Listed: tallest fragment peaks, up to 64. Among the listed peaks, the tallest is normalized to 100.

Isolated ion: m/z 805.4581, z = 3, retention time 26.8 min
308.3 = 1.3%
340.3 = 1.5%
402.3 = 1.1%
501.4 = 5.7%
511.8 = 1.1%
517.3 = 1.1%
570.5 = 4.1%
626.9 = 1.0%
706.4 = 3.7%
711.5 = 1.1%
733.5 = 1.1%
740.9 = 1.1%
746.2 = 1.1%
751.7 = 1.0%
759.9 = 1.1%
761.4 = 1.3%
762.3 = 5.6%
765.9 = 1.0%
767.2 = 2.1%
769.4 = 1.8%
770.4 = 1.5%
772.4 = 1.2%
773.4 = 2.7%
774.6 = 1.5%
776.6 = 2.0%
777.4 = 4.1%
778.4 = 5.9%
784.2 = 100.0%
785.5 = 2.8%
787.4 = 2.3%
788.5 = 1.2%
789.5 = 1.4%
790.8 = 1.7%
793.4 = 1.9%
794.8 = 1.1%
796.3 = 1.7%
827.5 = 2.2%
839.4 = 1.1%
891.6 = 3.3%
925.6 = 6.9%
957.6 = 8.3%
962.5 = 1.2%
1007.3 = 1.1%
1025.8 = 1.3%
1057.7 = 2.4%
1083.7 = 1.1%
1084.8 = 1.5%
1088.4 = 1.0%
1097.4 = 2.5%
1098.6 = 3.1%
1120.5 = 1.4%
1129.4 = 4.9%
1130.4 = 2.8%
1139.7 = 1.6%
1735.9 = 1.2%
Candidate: [+229.1629]-ATVPLQSNVIEAAPDM[+15.9949]K[+229.1629]R [probable]
Calculated mass: 2413.3405 Da
Mass error: +5.0 ppm
Share of listed intensity explained: 13%
Cleavages seen: 3 of 17
Observed mass: 2413.352 Da
Ion assignments: 891.6 is y5, 957.6 is y15^2, 1057.7 is y17^2, 501.4 is b3, 762.3 is b13^2, 777.4 is y4-17

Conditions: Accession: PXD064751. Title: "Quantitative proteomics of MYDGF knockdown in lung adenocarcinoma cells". Species of origin: Homo sapiens. The proteins underwent trypsin digestion. Run on Orbitrap Fusion Lumos, fragmented with CID. The fragment scans are low resolution (about ±0.5 m/z).